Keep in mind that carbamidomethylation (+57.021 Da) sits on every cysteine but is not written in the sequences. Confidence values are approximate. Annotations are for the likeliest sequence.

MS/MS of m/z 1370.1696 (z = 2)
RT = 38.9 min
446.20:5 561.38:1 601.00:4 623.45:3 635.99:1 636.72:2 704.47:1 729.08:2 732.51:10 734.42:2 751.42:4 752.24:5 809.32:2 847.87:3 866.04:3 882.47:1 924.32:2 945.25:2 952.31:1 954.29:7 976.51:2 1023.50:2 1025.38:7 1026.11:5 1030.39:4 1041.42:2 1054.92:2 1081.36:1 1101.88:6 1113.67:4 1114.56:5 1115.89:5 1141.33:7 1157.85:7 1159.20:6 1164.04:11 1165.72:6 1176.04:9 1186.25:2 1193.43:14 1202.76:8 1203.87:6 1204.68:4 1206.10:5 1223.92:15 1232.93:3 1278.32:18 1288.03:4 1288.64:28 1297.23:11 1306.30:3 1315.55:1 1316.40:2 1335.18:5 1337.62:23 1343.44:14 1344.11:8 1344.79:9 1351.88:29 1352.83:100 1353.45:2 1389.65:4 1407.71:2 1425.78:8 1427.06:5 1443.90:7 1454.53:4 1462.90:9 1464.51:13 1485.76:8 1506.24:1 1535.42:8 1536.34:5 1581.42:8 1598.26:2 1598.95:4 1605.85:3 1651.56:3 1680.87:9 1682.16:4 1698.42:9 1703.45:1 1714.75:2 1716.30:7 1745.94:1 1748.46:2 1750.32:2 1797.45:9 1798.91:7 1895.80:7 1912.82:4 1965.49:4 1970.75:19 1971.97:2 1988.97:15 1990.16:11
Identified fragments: y7 = 866.04 | y9 +FQ = 1141.33 | y10 +H = 1278.32 | y12 +KE = 1535.42 | y13 +Y = 1698.42 | y14 +V = 1797.45 | y15 +D = 1912.82 | b16 = 1988.97 | b8-H2O = 924.32 | b9-H2O = 1023.50 | b13-NH3 = 1581.42 | b16-H2O = 1970.75 | y12 13C = 1536.34 | b16 13C = 1990.16
Proposed sequence: EKIQEAKDVYKEHFQDDVFNEK
How sure: 99%
Modifications: none; Molecular formula: C122H183N31O41; Mass error: +2.1 ppm; Matched intensity: 18%; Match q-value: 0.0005; Protein: Nicotinamide phosphoribosyltransferase (NAMPT, P43490); Observed mass: 2738.325 Da

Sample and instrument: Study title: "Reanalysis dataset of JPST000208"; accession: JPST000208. Organism(s): Homo sapiens. Sample details: material: cultured cells; health: colorectal cancer; mixed cell lines: SW480 (non-metastatic) and SW620 (metastatic). The peptides result from digestion with trypsin. The data come from LTQ Orbitrap Velos. Fragment masses are of low resolution, good to about 0.5 m/z.